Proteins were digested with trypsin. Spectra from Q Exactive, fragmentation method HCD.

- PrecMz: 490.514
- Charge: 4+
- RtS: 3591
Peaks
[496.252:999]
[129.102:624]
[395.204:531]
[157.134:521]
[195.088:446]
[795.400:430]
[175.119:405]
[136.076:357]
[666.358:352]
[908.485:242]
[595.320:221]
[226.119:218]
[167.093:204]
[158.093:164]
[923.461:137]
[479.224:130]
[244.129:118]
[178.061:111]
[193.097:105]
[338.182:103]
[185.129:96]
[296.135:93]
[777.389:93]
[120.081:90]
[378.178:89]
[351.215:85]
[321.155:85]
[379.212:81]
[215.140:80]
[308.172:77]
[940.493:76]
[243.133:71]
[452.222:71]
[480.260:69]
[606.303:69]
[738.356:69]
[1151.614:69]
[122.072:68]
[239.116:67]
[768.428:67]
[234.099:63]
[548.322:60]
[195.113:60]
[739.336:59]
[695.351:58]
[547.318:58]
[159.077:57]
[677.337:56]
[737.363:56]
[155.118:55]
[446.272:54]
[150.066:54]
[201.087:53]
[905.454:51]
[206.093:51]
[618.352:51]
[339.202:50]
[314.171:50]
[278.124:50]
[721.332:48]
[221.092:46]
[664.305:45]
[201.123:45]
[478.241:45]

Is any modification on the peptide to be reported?
No modifications to list.

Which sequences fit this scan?
ALGHTGGTLDKLEAVTGYR (confidence 0.99)

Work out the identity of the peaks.
| m/z | ion |
|---|---|
| 175.12 | y1 +R |
| 338.18 | y2 +Y |
| 395.20 | y3 +G |
| 496.25 | y4 +T |
| 595.32 | y5 +V |
| 666.36 | y6 +A |
| 795.40 | y7 +E |
| 908.49 | y8 +L |
| 1151.61 | y10 +DK |
| 185.13 | b2 +AL |
| 379.21 | b4 +GH |
| 480.26 | b5 +T |
| 695.35 | b8 +GGT |
| 923.46 | b10 +LD |
| 158.09 | y1-NH3 |
| 321.16 | y2-NH3 |
| 378.18 | y3-NH3 |
| 478.24 | y4-H2O |
| 479.22 | y4-NH3 |
| 777.39 | y7-H2O |
| 677.34 | b8-H2O |
| 905.45 | b10-H2O |
| 157.13 | a2 |
| 351.22 | a4 |
| 159.08 | int(TG) |
| 167.09 | int(GH-CO) |
| 193.10 | int(GY-CO) |
| 195.09 | int(GH) |
| 201.09 | int(EA) |
| 201.12 | int(VT) |
| 215.14 | int(TL) |
| 221.09 | int(GY) |
| 239.12 | int(HT) |
| 243.13 | int(LE) |
| 244.13 | int(DK) |
| 278.12 | int(GHT-H2O) |
| 296.14 | int(GHT) |
| 308.17 | int(LGH) |
| 314.17 | int(LEA) |
| 136.08 | Y immonium |

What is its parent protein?
thymidine phosphorylase (pdp, Q73KM6), residues 118 to 136.

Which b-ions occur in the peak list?
b2, b4, b5, b8 and b10.

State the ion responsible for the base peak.
It is y4 at m/z 496.252: the last 4 residues (TGYR), charge 1+.